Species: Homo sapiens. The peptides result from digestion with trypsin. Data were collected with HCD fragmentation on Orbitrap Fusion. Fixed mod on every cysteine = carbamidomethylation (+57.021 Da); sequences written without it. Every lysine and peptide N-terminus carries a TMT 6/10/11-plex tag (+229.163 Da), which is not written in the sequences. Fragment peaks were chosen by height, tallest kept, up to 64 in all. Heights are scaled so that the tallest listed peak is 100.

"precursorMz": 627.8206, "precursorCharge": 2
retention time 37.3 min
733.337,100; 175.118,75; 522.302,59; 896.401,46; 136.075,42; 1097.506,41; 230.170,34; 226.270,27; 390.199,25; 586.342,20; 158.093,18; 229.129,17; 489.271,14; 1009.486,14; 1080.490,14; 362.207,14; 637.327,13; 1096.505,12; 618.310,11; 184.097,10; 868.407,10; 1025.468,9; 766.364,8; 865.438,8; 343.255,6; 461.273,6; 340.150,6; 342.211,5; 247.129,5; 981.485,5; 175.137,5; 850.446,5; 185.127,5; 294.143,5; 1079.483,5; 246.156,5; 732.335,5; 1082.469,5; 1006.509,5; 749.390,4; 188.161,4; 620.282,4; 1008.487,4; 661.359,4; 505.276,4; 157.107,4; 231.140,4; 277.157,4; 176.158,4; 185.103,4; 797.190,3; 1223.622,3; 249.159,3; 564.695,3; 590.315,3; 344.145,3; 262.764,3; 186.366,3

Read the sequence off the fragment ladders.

The precursor, m/z 627.8206 with charge state 2+, has neutral mass 1253.627 Da.

y series | from C-terminus | start H2O + H+ (19.018):
y1 175.118: +156.100 = R
y2 246.156: +71.038 = A
y4 522.302: +276.146 = perhaps L/I + Y (order unknown)
y5 637.327: +115.025 = D
y6 766.364: +129.037 = E
y7 865.438: +99.074 = V
From the final y ion to the whole peptide (MH+): 389.20 = C(+57.02) with the terminal +229.16

b ions: N-terminus first, starting mass one proton (1.007):
b1 390.199: +389.192 = C(+57.02) with the terminal +229.16
b2 489.271: +99.072 = V
b3 618.310: +129.039 = E
b4 733.337: +115.027 = D
b5 896.401: +163.064 = Y
b6 1009.486: +113.085 = L/I
The last b ion falls 227.14 short of MH+ minus water, which corresponds to perhaps A + R, or L/I + N, or Q + V (order unknown)

The spectrum is assigned to CVEDYLAR, calculated mass 1253.628 Da. The masses do not tell L from I, so that choice is not read from the ladders.

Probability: 0.99
Fragment ions: 136.08 = imm. Y | 157.11 = y(1)-H2O | 158.09 = y(1)-NH3 | 175.12 = y(1) | 185.13 = int LA | 229.13 = y(2)-NH3 | 230.17 = tag ion | 246.16 = y(2) | 342.21 = y(3)-NH3 | 344.15 = int VED | 362.21 = a(1) | 390.20 = b(1) | 461.27 = a(2) | 489.27 = b(2) | 505.28 = y(4)-NH3 | 522.30 = y(4) | 590.32 = a(3) | 618.31 = b(3) | 637.33 = y(5) | 733.34 = b(4) | 766.36 = y(6) | 865.44 = y(7) | 868.41 = a(5) | 896.40 = b(5) | 981.49 = a(6) | 1009.49 = b(6)